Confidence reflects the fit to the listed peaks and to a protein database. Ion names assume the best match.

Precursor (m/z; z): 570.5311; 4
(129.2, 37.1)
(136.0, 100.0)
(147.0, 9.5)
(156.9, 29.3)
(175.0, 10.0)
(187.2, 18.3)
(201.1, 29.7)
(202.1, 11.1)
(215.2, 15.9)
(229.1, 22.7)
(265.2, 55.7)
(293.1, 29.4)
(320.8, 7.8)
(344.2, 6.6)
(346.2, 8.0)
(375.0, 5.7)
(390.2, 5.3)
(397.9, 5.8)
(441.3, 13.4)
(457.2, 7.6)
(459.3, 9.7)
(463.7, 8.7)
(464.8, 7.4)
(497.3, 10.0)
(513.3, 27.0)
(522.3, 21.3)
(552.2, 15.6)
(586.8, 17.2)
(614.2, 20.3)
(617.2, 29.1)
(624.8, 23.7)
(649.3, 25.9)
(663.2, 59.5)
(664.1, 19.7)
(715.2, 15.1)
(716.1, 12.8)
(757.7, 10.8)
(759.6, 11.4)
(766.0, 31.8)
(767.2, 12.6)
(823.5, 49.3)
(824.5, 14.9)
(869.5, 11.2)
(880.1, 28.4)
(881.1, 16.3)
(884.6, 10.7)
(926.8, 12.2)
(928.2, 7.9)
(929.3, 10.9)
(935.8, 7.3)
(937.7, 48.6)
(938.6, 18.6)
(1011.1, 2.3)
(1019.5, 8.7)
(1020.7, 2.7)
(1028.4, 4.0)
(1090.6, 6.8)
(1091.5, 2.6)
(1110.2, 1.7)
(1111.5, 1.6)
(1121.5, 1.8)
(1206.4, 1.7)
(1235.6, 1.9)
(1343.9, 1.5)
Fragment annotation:
y1 +K: 147.0
y3 +SR: 390.2
y5++ +HI: 320.8
y8 +HLE: 1019.5
y9 +A: 1090.6
y10++ +H: 614.2
y12++ +SD: 715.2
y13++ +T: 766.0
y14++ +D: 823.5
y16++ +DL: 937.7
y17+++ +I: 663.2
b2 +YE: 293.1
y1-H2O: 129.2
a2: 265.2
y15++ or b15-H2O++: 880.1
imm. Y: 136.0
y8 13C: 1020.7
y9 13C: 1091.5
Best candidate: YEIDLDTSDHAHLEHISRK
Confidence in the match: high
Modifications: none | Chemical formula: C98H151N29O34 | Precursor mass error: -1.1 ppm | Share of listed intensity explained: 47% | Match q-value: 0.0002 | Protein: ATP-dependent 6-phosphofructokinase, muscle type (Pfkm, P47857) | Observed mass: 2278.095 Da

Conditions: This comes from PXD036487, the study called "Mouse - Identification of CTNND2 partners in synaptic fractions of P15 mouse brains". In terms of species, the sample is from Mus musculus. Conditions of this sample: strain: Swiss; material: brain synaptic membrane fraction; time: postnatal day 15. Cleavage enzyme: trypsin. Spectra were acquired by HCD fragmentation; the instrument was Orbitrap Fusion. Low-resolution MS/MS; allow 0.5 m/z on fragment masses.